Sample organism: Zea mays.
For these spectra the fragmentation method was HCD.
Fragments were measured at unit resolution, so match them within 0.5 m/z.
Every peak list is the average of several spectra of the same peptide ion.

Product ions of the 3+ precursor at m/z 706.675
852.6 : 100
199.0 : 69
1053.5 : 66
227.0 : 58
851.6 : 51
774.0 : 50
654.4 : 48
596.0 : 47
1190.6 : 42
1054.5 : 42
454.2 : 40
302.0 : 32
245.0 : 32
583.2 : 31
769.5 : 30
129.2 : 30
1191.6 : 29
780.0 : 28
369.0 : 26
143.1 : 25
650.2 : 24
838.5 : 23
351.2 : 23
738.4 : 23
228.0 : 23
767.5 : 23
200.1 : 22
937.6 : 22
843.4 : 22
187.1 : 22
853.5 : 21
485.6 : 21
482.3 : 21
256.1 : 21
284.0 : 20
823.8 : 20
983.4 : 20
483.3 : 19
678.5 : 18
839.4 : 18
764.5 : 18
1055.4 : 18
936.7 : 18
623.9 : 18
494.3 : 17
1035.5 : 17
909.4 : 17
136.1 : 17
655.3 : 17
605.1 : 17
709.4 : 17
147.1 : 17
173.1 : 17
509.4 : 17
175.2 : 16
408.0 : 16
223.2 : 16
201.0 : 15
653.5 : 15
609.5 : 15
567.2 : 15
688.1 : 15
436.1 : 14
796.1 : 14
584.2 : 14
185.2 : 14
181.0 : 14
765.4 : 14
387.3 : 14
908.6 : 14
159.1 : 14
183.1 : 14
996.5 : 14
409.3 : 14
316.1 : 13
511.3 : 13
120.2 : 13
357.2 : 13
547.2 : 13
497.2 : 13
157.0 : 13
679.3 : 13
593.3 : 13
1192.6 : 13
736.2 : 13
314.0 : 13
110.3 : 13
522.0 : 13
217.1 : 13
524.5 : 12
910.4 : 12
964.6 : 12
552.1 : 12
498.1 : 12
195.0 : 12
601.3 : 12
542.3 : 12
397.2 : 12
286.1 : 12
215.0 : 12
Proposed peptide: EDGLGVEN[Deamidated]IHGSAAIASAYSR, 99%
Modifications: deamidation on N8
Intensity explained: 37%
Backbone bonds with an ion: 13 of 20
Order taken from the database: E1-D2, V6-I9, S17-S20
Interpreted peaks: 136.1 [Y immonium] | 157.0 [y1-H2O] | 175.2 [y1] | 217.1 [a2] | 227.0 [b2-H2O] | 245.0 [b2] | 284.0 [b3-H2O] | 302.0 [b3] | 397.2 [b4-H2O] | 454.2 [b5-H2O] | 583.2 [y5] | 584.2 [y5 M+1] | 596.0 [y12++] | 654.4 [y6] | 655.3 [y6 M+1] | 767.5 [y7] | 823.8 [y16++] | 838.5 [y8] | 852.6 [y17++] | 909.4 [y9] | 937.6 [y19++] | 996.5 [y10] | 1053.5 [y11] | 1054.5 [y11 M+1] | 1190.6 [y12] | 1191.6 [y12 M+1]